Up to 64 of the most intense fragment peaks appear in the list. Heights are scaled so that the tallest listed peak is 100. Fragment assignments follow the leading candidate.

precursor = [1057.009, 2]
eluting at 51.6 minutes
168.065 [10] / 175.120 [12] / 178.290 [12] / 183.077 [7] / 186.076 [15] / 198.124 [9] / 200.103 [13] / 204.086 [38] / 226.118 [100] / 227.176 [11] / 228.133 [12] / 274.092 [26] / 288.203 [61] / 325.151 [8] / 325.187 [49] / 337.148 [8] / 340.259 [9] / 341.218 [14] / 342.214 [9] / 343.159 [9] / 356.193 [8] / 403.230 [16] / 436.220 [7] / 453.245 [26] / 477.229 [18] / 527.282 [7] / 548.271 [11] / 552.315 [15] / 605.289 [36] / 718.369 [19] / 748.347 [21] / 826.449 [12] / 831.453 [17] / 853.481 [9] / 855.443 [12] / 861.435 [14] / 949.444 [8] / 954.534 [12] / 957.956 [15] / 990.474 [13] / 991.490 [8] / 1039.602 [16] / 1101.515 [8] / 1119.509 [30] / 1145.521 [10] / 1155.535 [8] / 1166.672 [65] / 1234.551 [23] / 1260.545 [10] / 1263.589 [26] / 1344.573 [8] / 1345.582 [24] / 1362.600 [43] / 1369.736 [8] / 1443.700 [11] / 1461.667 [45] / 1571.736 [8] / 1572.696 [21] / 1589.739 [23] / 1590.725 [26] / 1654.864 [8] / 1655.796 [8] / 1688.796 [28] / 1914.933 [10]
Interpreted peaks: y1 (175.120); y2 (288.203); y3 (403.230); y6 (748.347); y7 (861.435); y8 (990.474); y9 (1119.509); y10 (1234.551); y11 (1362.600); y12 (1461.667); y13 (1589.739); y14 (1688.796); b2 (200.103); y9-H2O (1101.515); y11-NH3 (1345.582); y13-H2O (1571.736); y13-NH3 (1572.696); b2-NH3 (183.077); int. PQV (325.187); int. VQD (343.159); int. QVQ (356.193); int. QPQV (453.245); int. PQVQV (552.315)
Top candidate: AQPQVQVQDEEITEDDLR
Conf.: 0.99
Other contenders: -
Elemental formula: C87H141N25O36; Calculated monoisotopic mass: 2111.9971 Da; Bonds covered: 13 of 17; Protein match: Syntaxin-7 (STX7, A0A6J2DU17); Protein positions: 149-166; Protein's organism: Zalophus californianus; Neutral mass: 2112.003 Da; Cleavage: one end was not made by the enzyme

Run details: Organism(s): Zalophus californianus. Digest: trypsin. Recorded on Orbitrap Fusion Lumos.